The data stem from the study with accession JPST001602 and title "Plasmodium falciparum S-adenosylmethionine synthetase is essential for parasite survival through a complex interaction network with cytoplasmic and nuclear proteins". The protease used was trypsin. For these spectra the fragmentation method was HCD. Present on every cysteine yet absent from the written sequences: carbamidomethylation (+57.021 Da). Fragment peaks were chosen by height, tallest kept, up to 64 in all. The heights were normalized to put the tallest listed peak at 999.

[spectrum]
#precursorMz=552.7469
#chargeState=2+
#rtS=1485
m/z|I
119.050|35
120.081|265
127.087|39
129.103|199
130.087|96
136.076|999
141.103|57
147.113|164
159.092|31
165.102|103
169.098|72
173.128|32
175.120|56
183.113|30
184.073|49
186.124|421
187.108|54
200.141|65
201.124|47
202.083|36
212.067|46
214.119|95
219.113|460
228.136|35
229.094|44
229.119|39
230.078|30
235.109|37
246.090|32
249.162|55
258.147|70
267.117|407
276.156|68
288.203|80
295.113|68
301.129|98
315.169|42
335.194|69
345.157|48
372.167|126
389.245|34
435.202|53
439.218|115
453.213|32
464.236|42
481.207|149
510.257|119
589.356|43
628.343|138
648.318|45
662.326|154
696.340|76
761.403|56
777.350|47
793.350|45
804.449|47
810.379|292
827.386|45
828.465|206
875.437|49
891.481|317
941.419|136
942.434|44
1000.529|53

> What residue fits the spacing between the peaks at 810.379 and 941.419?
With a residue mass of 131.040, methionine (M) matches the gap of 131.040.

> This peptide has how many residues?
Its length is 8 residues.

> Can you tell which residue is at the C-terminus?
Lysine (K).

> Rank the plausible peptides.
* YMNWAYEK, high

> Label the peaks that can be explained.
147.113	y1+
276.156	y2+
439.218	y3+
510.257	y4+
696.340	y5+
810.379	y6+
941.419	y7+
295.113	b2+
129.103	y1-H2O+
130.087	y1-NH3+
258.147	y2-H2O+
793.350	y6-NH3+
267.117	a2+
372.167	NWA internal
136.076	Y immonium
159.092	W immonium
Likely co-fragmented peptide: NVSNLLESTK (2+, m/z 552.80): b2+ 214.119, y3+ 335.194, y4+ 464.236, y7+ 804.449, y8+ 891.481